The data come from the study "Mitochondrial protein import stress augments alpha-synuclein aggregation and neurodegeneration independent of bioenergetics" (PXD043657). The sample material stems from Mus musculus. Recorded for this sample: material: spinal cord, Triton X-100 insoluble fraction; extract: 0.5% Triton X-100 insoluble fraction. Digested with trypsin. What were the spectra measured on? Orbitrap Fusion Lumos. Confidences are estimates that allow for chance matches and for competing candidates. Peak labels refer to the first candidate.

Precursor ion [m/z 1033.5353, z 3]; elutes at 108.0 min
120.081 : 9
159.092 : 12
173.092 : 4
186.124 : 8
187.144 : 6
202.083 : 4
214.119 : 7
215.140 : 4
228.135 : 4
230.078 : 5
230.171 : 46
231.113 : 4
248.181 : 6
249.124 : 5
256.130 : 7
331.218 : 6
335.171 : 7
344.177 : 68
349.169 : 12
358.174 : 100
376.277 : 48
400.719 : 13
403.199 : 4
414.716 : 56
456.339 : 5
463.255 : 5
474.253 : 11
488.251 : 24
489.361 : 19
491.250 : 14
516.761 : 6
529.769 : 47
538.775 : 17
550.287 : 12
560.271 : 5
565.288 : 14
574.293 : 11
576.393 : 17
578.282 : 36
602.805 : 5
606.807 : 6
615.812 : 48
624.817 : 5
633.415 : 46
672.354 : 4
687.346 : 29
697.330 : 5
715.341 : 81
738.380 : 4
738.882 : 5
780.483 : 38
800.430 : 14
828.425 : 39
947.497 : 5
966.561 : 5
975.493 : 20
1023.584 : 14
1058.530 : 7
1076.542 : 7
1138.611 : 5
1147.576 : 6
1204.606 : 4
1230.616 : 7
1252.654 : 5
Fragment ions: b4++ = 358.17, b4 = 715.34, b5++ = 414.72, b9-H2O++ = 615.81, y1 = 376.28, b7-H2O++ = 529.77, whole tag = 230.17, y4 = 633.42, b5 = 828.43, y5 = 780.48, b3 = 578.28, a4 = 687.35, b6++ = 488.25, b6 = 975.49, y2 = 489.36, b7++ = 538.78, y3 = 576.39, b8-H2O++ = 565.29, a5 = 800.43, b2 = 491.25, y7 = 1023.58, b4-H2O++ = 349.17, a3 = 550.29, Imm-W = 159.09, b8++ = 574.29, Imm-F = 120.08, int. NV-CO = 186.12, b7-H2O = 1058.53, b9-H2O = 1230.62, int. NV = 214.12, b7 = 1076.54, b1 = 331.22, int. TI-CO = 187.14, b8 = 1147.58, b4-H2O = 697.33, a6 = 947.50, b9++ = 624.82, b11++ isotope = 738.88, y6 = 966.56, y9 = 1252.65, int. ND = 230.08, y8 = 1138.61, a2 = 463.26, int. FT = 249.12, b3-H2O = 560.27, int. IN = 228.14, b11++ = 738.38, int. NS = 202.08, b10-H2O++ = 672.35, int. FT-H2O = 231.11, int. TI = 215.14, int. TA = 173.09
Call: [+229.1629]-TC[+57.0215]SHLFTATINVNSANDGWFGSLK[+229.1629], very strong, 99%
Error: +4.6 ppm | Intensity explained: 87% | Species: Mus musculus | Neutral mass: 3097.584 Da